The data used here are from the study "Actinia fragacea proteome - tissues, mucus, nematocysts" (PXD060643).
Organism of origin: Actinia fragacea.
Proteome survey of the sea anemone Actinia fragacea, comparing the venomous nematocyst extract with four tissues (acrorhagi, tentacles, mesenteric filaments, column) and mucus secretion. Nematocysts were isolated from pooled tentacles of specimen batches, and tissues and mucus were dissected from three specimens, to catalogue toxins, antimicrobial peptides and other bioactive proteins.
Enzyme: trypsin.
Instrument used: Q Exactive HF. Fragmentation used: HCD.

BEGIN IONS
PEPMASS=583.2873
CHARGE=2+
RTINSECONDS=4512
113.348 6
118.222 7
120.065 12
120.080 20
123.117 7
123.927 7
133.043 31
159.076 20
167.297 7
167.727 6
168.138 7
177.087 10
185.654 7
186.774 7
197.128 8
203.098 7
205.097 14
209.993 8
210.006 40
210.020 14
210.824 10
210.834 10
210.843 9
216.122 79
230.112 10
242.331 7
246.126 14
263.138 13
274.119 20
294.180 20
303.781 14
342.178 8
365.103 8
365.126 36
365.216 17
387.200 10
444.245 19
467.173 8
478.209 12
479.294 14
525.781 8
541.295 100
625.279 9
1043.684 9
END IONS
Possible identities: {"GFC(+57.02)LFPPVAGT": "99%"}
PTMs: carbamidomethylation on C3
Chemical formula: C55H80N12O14S
Theoretical neutral mass: 1164.5638 Da
Matched intensity: 48%
Cleavages seen: 7 of 10
From protein: KappaPI-actitoxin-Avd3e-like (LOC116295041, A0A6P8HTQ4)
Fragment matches: [(120.065, "y1"), (120.080, "Imm-F"), (133.043, "Imm-C(cam)"), (159.076, "y2-H2O"), (177.087, "y2"), (205.097, "b2"), (230.112, "y3-H2O"), (294.180, "internal PPV"), (342.178, "internal FPP"), (365.126, "b3"), (365.216, "internal PPVA"), (444.245, "y5"), (478.209, "b4"), (541.295, "y6"), (625.279, "b5")]